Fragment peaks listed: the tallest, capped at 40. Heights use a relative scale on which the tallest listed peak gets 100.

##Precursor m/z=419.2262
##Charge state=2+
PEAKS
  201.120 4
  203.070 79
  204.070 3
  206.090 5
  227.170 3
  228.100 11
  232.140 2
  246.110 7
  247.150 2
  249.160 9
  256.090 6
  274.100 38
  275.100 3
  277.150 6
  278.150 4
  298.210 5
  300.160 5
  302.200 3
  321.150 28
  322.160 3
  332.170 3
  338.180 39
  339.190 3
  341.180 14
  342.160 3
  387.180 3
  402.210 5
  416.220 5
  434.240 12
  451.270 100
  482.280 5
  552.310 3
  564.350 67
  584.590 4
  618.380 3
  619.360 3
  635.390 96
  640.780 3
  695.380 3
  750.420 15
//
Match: SDLALYR
Match confidence: low, 45%
Not ruled out: SGEILYR [very low, 20%]; SDALLYR [very low, 15%]
What each peak is, taking the likeliest candidate: 203.070 = b2+ | 321.150 = y2-NH3+ | 338.180 = y2+ | 387.180 = b4+ | 434.240 = y3-NH3+ | 451.270 = y3+ | 635.390 = y5+ | 750.420 = y6+

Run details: Species of origin: Rattus norvegicus. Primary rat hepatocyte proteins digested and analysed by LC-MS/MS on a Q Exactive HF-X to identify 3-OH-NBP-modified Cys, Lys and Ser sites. Peptides were generated by digestion with trypsin. Tandem mass spectra were obtained on Q Exactive HF-X.